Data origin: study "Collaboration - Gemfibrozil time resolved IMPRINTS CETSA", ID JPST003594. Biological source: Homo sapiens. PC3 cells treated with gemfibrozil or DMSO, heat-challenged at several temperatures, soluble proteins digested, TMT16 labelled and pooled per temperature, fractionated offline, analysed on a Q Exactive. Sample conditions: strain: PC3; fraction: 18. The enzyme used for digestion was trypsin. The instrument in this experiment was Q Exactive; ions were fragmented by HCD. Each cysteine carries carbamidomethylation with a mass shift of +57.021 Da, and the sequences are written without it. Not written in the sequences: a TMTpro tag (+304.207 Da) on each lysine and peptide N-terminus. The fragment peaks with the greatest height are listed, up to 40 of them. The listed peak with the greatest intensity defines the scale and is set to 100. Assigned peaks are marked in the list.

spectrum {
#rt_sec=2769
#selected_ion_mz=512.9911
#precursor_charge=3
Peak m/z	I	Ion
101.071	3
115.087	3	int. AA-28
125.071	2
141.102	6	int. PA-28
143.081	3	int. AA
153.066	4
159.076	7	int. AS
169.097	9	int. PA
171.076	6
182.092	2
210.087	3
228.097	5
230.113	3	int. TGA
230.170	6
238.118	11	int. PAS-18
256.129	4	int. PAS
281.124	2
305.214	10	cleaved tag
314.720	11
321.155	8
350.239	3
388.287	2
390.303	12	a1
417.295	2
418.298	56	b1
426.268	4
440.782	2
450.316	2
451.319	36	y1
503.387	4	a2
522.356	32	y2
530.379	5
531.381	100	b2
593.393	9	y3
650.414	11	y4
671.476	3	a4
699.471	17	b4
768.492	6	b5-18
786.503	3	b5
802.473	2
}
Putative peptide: IIPASTGAAK, probability 99%
Modified residues: only the fixed ones
Error: -1.1 ppm
Backbone bonds with an ion: 8 of 9
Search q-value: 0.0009
Measured neutral mass: 1535.951 Da
Residues the ladder does not order: P3-A4